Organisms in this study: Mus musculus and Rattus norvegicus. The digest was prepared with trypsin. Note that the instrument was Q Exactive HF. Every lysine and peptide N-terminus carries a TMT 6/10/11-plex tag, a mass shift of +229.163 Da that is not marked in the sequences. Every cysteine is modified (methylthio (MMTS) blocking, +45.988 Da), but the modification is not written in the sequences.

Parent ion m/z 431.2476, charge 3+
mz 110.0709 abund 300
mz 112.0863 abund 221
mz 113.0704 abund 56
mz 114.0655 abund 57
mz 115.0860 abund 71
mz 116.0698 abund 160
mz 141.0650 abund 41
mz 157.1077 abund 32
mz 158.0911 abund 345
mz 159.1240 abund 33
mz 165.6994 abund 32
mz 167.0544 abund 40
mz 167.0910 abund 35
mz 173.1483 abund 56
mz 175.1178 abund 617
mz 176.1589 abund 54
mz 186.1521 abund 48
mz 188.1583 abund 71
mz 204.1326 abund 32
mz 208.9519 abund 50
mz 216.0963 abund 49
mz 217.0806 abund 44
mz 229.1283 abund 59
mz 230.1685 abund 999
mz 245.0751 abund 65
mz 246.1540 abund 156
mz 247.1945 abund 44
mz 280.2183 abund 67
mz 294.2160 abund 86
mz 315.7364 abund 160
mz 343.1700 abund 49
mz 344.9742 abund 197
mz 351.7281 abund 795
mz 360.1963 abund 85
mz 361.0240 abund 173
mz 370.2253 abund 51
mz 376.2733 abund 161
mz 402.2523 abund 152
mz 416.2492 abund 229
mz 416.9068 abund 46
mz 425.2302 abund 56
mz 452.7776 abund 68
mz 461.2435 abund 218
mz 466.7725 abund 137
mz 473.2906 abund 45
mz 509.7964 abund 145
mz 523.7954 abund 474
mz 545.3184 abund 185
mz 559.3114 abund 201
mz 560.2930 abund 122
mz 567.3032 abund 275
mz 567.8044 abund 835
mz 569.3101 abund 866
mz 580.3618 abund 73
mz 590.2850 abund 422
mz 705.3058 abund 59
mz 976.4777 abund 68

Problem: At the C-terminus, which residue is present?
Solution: R, that is, arginine.

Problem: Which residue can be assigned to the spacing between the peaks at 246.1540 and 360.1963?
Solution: Observed 114.0423, residue mass 114.0429, matched to asparagine (N).

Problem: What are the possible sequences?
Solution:
  KDETNAR	very strong, 99%

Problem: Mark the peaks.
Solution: Imm-R-NH3 = 112.0863; y1-H2O = 157.1077; y1-NH3 = 158.0911; y1 = 175.1178; y2-NH3 = 229.1283; whole tag = 230.1685; y2 = 246.1540; b1++ = 294.2160; y3-NH3 = 343.1700; b2++ = 351.7281; y3 = 360.1963; b3++ = 416.2492; y4 = 461.2435; b4++ = 466.7725; b5++ = 523.7954; b6++ = 559.3114; y5 = 590.2850; y6 = 705.3058

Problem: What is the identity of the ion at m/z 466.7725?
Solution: At m/z 466.7725 the ion is b4++, which denotes the first 4 residues (KDET), charge 2+.

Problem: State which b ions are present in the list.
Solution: b1, b2, b3, b4, b5 and b6.

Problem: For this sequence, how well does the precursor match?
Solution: Calculation gives m/z 431.2505, hence an error of -6.8 ppm.

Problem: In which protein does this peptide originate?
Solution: Transcription elongation factor A protein 1 (Tcea1, P10711, Mus musculus), residues 117 to 123; it is shared, with other genes numbering 1.